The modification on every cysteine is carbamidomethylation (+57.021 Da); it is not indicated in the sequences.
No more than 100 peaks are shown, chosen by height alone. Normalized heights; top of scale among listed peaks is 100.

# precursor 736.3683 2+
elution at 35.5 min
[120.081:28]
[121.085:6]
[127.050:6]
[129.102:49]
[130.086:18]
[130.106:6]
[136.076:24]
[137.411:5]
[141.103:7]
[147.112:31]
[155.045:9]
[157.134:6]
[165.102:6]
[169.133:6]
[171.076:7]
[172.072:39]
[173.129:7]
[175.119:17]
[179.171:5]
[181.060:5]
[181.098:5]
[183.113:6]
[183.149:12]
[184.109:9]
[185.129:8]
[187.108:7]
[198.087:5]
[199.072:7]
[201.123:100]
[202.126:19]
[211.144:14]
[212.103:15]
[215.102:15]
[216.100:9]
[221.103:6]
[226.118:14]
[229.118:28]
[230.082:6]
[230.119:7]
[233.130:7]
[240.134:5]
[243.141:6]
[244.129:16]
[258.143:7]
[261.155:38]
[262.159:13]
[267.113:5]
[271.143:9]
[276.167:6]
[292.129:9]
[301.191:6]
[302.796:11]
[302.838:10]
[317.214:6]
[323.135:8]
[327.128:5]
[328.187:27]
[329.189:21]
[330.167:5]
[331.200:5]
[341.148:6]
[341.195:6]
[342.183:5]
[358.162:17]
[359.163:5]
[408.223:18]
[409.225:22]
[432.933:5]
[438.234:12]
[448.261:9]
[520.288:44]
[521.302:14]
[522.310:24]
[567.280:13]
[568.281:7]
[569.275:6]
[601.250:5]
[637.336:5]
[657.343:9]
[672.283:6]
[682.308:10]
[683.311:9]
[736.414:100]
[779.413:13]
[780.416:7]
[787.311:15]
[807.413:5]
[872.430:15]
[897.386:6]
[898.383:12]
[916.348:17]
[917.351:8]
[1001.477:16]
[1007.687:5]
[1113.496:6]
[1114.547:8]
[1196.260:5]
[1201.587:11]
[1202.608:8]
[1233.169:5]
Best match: GNVSLENTHPFTR (prob. 99%)
Precursor mass error: +0.3 ppm
Source protein: Amidotransferase (PMI0350, B4EUT2)
Location: 84-96
Organism: Proteus mirabilis
Residues whose order the peaks leave open: G1-N2, N7-T8, P10-F11
Peak labels: 175.119 y1, 276.167 y2, 520.288 y4, 657.343 y5, 872.430 y7, 1001.477 y8, 1114.547 y9, 1201.587 y10, 172.072 b2, 271.143 b3, 155.045 b2-NH3, 341.148 b4-NH3, 243.141 a3, 120.081 immonium F, 121.085 immonium F isotope

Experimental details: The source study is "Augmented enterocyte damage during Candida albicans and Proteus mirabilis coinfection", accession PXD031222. Species in the dataset: Candida albicans and Proteus mirabilis HI4320. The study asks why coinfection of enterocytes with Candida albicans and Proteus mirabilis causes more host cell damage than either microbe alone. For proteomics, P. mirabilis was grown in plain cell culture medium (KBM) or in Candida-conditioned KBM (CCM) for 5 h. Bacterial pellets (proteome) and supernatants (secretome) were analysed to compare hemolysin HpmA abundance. Recorded for this sample: strain: HI4320; medium: KBM cell culture medium; treatment: none (unconditioned medium); time: 5 h. The peptides result from digestion with trypsin. Data were collected on Q Exactive HF.